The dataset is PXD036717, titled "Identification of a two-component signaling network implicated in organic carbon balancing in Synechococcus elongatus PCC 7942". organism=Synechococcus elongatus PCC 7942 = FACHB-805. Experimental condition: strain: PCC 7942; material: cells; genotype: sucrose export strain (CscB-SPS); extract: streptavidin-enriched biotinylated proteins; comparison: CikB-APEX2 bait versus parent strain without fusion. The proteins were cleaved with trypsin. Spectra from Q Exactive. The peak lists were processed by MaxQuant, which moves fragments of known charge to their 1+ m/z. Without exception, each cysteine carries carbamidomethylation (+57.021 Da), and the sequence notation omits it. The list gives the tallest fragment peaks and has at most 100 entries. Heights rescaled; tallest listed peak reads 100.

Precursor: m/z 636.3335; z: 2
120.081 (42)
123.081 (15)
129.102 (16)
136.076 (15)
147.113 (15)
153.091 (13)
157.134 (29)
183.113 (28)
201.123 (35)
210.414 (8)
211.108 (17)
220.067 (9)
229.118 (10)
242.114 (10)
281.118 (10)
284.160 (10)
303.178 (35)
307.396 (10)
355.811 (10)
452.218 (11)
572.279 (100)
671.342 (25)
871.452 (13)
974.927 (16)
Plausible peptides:
1. EVTASLVGPDAGR 90%
Monoisotopic mass: 1270.6517 Da | Matched intensity: 47% | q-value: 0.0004 | Source protein: Allophycocyanin beta chain (apcB, P06113) | Neutral mass: 1270.652 Da | Stretches of unproven order: E1-V2, T3-A4, S5-L6, G8-D10, A11-R13
Interpreted peaks: a2 201.123; b2-H2O 211.108; b2 229.118; y3 303.178; y6 572.279; y7 671.342; y9 871.452